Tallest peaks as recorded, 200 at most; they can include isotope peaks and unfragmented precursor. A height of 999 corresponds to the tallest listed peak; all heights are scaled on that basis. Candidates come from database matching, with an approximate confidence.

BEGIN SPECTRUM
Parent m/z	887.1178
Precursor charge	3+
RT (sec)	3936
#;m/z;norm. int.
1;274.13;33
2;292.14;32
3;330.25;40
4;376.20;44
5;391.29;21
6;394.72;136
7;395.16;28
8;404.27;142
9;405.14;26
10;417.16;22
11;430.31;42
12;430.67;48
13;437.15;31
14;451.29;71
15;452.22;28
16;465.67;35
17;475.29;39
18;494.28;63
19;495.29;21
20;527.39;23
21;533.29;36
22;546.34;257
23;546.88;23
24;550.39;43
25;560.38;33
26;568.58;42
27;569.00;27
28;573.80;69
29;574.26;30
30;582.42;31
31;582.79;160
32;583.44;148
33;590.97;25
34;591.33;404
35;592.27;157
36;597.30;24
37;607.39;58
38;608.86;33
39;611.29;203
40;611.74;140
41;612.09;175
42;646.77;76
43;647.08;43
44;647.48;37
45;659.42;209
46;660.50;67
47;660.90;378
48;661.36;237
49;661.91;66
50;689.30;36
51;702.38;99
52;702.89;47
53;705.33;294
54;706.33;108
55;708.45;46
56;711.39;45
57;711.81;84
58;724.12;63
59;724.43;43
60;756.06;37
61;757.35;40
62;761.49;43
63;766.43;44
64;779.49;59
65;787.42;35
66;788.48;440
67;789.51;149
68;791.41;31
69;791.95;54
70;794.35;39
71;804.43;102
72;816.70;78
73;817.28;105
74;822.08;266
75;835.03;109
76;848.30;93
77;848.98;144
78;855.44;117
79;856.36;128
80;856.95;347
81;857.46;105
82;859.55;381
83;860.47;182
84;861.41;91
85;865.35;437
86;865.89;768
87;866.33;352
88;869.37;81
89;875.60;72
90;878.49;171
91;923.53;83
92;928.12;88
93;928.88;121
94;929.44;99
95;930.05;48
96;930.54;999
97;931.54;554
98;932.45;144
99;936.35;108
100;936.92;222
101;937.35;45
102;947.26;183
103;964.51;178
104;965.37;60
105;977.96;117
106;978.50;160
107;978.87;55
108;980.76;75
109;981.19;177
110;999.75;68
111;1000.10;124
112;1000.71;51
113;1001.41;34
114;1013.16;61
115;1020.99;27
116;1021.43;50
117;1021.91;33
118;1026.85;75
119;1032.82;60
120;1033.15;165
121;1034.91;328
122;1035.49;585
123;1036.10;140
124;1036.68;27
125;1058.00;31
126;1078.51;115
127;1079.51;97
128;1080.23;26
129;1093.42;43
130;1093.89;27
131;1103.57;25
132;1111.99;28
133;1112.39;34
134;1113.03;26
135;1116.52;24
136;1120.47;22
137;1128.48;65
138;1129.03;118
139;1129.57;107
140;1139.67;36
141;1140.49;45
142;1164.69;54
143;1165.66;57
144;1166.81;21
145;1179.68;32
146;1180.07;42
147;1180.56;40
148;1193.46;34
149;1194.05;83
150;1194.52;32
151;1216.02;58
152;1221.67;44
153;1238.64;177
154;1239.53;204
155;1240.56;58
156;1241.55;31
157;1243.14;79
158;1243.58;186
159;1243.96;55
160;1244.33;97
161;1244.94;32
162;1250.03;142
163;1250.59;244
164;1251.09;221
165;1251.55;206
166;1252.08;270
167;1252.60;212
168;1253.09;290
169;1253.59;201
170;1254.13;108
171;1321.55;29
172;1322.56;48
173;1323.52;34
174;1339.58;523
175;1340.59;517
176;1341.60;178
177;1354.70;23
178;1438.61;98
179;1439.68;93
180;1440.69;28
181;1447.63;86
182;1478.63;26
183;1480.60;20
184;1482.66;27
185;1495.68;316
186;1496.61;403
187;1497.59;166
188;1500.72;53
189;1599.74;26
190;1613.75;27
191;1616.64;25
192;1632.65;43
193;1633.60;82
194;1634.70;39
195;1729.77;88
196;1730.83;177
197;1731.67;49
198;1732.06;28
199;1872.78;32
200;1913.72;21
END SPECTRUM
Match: [TMTpro]-VAALEAAPHGVTC[Carbamidomethyl]NC[Carbamidomethyl]VNPGYVR
ID confidence: 99%
Runners-up: -
Modifications: a TMTpro tag on the N-terminus, carbamidomethylation on C13 and carbamidomethylation on C15
Formula: C108[13C]7H184N32[15N]2O34S2
Precursor mass error: -0.6 ppm
Bond coverage: 21 of 21
Protein's organism: Streptomyces formicae
Residues whose order the peaks leave open: none
Explained peaks: 274.13 y2; 404.27 b1; 405.14 b1 M+1; 437.15 y3; 475.29 b2; 494.28 y4; 495.29 y4 M+1; 546.34 b3; 574.26 y5-17; 582.79 b9^2+; 591.33 y5; 592.27 y5 M+1; 659.42 b4; 660.50 b4 M+1; 660.90 b11^2+; 702.38 b12-18^2+; 705.33 y6; 706.33 y6 M+1; 787.42 y7-17; 788.48 b5; 789.51 b5 M+1; 791.41 b13^2+; 804.43 y7; 817.28 y14^2+; 848.30 b14^2+; 856.36 y15-18^2+; 859.55 b6; 860.47 b6 M+1; 865.89 y15^2+; 930.54 b7; 931.54 b7 M+1; 936.92 y17^2+; 964.51 y8; 965.37 y8 M+1; 977.96 b16^2+; 1035.49 b17^2+; 1078.51 y9; 1079.51 y9 M+1; 1129.03 y21^2+; 1164.69 b9; 1194.05 b20^2+; 1221.67 b10; 1238.64 y10; 1243.58 b21^2+; 1339.58 y11; 1340.59 y11 M+1; 1438.61 y12; 1439.68 y12 M+1; 1495.68 y13; 1632.65 y14; 1729.77 y15

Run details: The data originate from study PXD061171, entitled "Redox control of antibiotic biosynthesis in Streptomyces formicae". The biological material was derived from Streptomyces formicae. Experimental condition: material: whole-cell biomass; medium: SFM agar; time: 5 days growth. Digestion protease: trypsin. Measured on Orbitrap Eclipse (CID). Fragment masses are of low resolution, good to about 0.5 m/z.